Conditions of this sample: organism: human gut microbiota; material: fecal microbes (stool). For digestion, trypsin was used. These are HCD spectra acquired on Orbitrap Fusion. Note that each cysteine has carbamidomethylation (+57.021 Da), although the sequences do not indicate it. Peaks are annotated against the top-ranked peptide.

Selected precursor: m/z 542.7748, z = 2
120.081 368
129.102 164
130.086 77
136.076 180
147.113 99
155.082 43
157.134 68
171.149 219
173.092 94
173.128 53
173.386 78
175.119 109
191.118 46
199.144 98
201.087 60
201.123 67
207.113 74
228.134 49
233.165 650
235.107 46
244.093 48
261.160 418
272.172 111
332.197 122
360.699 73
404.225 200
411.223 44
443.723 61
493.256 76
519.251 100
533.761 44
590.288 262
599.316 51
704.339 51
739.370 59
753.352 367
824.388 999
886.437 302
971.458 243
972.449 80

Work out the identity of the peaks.
- y1 +R, 175.119
- y3 +TQ, 404.225
- y4 +D, 519.251
- y5 +A, 590.288
- y6 +Y, 753.352
- y7 +A, 824.388
- y8 +F, 971.458
- b2 +IF, 261.160
- b3 +A, 332.197
- a2, 233.165
- int. AY-CO, 207.113
- int. AY, 235.107
- imm. F, 120.081
- imm. Y, 136.076

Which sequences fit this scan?
IFAYADTQR - near certain

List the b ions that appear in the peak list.
b2 and b3.